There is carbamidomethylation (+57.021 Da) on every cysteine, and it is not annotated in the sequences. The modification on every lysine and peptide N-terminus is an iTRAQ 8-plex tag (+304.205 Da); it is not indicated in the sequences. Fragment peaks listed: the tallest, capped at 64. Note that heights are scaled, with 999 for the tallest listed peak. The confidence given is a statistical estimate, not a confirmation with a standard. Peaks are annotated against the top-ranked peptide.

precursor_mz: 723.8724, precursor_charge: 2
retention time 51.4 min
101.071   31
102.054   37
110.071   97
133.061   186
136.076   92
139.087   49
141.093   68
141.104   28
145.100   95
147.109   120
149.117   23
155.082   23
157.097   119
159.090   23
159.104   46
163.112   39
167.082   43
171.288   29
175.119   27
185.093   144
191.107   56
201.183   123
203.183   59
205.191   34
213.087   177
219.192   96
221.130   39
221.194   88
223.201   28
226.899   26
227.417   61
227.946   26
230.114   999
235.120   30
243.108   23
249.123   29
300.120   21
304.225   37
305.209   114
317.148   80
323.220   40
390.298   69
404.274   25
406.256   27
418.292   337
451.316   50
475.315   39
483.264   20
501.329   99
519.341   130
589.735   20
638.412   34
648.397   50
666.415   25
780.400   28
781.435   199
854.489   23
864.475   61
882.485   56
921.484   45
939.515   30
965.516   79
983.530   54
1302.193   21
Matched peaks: {"133.06": "y1 +N", "230.11": "y2 +P", "317.15": "y3 +S", "418.29": "b1 +L", "519.34": "b2 +T", "666.42": "b3 +F", "781.44": "b4 +D", "882.49": "b5 +T", "983.53": "b6 +T", "213.09": "y2-NH3", "300.12": "y3-NH3", "501.33": "b2-H2O", "648.40": "b3-H2O", "864.48": "b5-H2O", "965.52": "b6-H2O", "390.30": "a1", "638.41": "a3", "854.49": "a5", "157.10": "int. SP-CO", "167.08": "int. SP-H2O", "185.09": "int. SP", "221.13": "int. TF-CO", "249.12": "int. TF", "305.21": "tag ion"}
Rank 1: LTFDTTFSPN
Probability correct: 99%
Molecular formula: C59[13C]7H99N14[15N]O21
Monoisotopic mass: 1445.7345 Da
Precursor error: -2.9 ppm
Explained intensity: 63%
Precursor neutral mass: 1445.730 Da
Cleavage: one end was not made by the enzyme

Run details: Organism: Capra hircus. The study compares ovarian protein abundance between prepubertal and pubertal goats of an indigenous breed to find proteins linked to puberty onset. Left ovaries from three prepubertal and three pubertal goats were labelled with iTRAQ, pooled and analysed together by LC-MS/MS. Sample details: strain: Anhui white goat; material: ovary; itraq mix: prepubertal and pubertal ovaries. The protease here was trypsin. Run on Q Exactive HF.